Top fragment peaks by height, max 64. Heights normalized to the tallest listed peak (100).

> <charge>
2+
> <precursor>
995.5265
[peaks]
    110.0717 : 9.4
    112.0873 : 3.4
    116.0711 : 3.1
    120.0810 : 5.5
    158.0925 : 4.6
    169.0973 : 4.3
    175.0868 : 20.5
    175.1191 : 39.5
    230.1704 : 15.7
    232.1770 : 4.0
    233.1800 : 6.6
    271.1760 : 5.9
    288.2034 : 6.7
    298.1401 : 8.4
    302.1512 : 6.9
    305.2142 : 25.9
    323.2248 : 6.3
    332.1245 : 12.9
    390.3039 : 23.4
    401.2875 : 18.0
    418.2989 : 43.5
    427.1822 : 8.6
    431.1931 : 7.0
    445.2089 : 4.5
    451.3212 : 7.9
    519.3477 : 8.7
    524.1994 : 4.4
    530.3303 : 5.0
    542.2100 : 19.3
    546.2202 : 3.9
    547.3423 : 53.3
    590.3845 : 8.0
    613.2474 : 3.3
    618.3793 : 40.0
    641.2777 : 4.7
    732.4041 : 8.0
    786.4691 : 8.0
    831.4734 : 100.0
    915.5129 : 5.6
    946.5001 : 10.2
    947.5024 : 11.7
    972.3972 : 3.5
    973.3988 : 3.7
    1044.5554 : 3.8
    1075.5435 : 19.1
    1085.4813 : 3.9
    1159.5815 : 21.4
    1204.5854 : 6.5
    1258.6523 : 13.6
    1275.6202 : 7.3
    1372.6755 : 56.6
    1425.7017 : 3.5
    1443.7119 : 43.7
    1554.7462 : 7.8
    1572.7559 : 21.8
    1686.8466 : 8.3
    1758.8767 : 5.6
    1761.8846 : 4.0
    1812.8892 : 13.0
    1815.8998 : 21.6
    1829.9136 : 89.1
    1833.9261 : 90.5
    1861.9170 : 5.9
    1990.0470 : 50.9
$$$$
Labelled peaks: y1 (175.1191), y2 (288.2034), y3 (401.2875), y4 (530.3303), y5 (732.4041), y6 (831.4734), y7 (946.5001), y8 (1075.5435), y9 (1204.5854), y10 (1275.6202), y11 (1372.6755), y12 (1443.7119), y13 (1572.7559), b1 (418.2989), b2 (547.3423), b3 (618.3793), b5 (786.4691), b6 (915.5129), b7 (1044.5554), b8 (1159.5815), b9 (1258.6523), y1-NH3 (158.0925), y2-NH3 (271.1760), y12-H2O (1425.7017), y13-H2O (1554.7462), a1 (390.3039), a2 (519.3477), a3 (590.3845), parent (1990.0470), AP internal (169.0973), EAP internal (298.1401), VW(+15.99) internal (302.1512), W(+15.99)E internal (332.1245), PAEE internal (427.1822), VW(+15.99)E internal (431.1931), W(+15.99)EI internal (445.2089), PAEED internal (542.2100), EDVW(+15.99) internal (546.2202), PAEEDV internal (641.2777), immonium R-NH3 (112.0873), intact tag (305.2142), y7 13C (947.5024)
Candidates, best first: {"(+304.21)-LEAPAEEDVW(+15.99)EILR": "90%"}
Calculated mass: 1989.0380 Da; Share of listed intensity explained: 70%; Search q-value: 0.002; Taxon: Homo sapiens; Neutral mass: 1989.038 Da; Residues whose order the peaks leave open: none

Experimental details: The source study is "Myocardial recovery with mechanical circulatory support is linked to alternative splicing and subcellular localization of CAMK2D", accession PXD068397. Sample species: Homo sapiens. Digested with trypsin. Instrument: Q Exactive HF-X. Multiply charged fragments may be listed at their singly charged m/z, since the data were charge-deconvoluted.